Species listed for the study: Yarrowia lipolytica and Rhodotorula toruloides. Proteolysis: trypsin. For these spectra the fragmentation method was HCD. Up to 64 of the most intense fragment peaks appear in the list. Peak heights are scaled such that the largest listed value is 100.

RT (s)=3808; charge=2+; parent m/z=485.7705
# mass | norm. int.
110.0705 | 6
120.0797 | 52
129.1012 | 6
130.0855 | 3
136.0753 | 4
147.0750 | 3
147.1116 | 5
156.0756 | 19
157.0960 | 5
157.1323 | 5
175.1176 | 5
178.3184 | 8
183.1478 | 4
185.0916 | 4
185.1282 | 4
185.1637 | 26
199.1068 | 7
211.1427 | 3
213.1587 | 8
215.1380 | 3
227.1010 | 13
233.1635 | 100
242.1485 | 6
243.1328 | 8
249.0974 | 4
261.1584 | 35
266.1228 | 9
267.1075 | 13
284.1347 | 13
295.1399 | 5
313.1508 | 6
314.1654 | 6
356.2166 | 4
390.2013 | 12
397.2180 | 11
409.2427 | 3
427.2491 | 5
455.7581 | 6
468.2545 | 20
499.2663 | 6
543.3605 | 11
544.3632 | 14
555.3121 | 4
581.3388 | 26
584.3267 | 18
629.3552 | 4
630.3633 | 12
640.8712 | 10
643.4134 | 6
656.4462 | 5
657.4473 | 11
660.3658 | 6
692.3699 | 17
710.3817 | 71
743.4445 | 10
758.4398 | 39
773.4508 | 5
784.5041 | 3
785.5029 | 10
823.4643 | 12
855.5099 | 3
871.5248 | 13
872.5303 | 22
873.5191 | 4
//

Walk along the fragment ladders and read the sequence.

Neutral precursor mass: 969.526 Da, from m/z 485.7705 at charge 2+.

y series, reading in from the C-terminus, initial value water plus a proton (19.018):
y1 156.0756: +137.0578 = H
y2 284.1347: +128.0591 = Q
y3 397.2180: +113.0833 = L/I
y4 468.2545: +71.0365 = A
y5 581.3388: +113.0843 = L/I
y6 710.3817: +129.0429 = E
y7 823.4643: +113.0826 = L/I
From the final y ion to the full peptide (MH+): 147.07 = F

Reading the b ions from the N-terminus, with a proton (1.007) as the start:
b2 261.1584: +260.1511 = a gap consistent with F + L/I
b3 390.2013: +129.0429 = E

Match: FLELAIQH, calculated mass 969.528 Da. The steps do not tell L from I, so the letters chosen there are not shown by the ladders.

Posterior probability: 0.99
Explained peaks: y1 +H 156.0756, y2 +Q 284.1347, y3 +I 397.2180, y4 +A 468.2545, y5 +L 581.3388, y6 +E 710.3817, y7 +L 823.4643, b2 +FL 261.1584, b3 +E 390.2013, y2-H2O 266.1228, y2-NH3 267.1075, y6-H2O 692.3699, a2 233.1635, internal LA-CO 157.1323, internal LA 185.1282, internal LE-CO 215.1380, internal IQ 242.1485, internal LE 243.1328, internal LEL 356.2166, imm. H 110.0705, imm. F 120.0797